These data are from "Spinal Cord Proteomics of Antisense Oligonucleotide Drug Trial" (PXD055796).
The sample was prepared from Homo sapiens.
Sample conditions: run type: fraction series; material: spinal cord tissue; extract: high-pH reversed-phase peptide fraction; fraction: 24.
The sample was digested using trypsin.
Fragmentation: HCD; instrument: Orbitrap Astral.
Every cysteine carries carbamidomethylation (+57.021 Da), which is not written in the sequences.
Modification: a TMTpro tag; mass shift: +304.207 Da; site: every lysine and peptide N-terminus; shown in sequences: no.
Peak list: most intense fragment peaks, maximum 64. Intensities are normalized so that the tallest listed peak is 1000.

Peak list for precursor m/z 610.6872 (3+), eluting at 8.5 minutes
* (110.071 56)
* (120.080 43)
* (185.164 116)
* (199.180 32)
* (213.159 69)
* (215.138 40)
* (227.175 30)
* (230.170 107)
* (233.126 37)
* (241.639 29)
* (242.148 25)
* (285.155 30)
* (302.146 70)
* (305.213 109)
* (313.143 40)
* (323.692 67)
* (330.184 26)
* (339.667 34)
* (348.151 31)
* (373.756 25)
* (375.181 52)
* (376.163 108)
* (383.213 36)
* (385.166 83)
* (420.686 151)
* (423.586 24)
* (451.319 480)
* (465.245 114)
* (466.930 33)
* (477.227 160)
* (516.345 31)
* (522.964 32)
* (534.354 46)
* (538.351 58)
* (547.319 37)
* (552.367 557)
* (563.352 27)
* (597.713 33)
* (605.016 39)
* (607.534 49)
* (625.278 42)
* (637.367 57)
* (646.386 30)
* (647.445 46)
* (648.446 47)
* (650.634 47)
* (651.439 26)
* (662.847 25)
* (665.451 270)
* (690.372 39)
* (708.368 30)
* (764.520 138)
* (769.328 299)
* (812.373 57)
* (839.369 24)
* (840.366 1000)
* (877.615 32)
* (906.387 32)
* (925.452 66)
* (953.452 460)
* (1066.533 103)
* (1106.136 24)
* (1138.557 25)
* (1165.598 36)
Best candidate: CCSGAIIVLTK
Assignment confidence: 99%
Mods: only the fixed ones | Molecular formula: C67[13C]14H142N16[15N]4O22S2 | Bonds covered: 9 of 10 | Species: Homo sapiens | Neutral mass: 1829.040 Da | Order taken from the database: S3-G4
Marked peaks: 840.37 b5 | 552.37 y2 | 451.32 y1 | 953.45 b6 | 769.33 b4 | 665.45 y3 | 764.52 y4 | 185.16 internal-IV-CO | 465.25 b1 | 305.21 tag ion | 1066.53 b7 | 213.16 internal-IV | 925.45 a6 | 812.37 a5 | 647.45 y3-H2O | 534.35 y2-H2O | 625.28 b2 | 215.14 internal-LT | 605.02 precursor-NH3^3 | 1165.60 b8 | 199.18 internal-II-CO | 227.18 internal-II | 373.76 y4-H2O^2 | 242.15 internal-GAI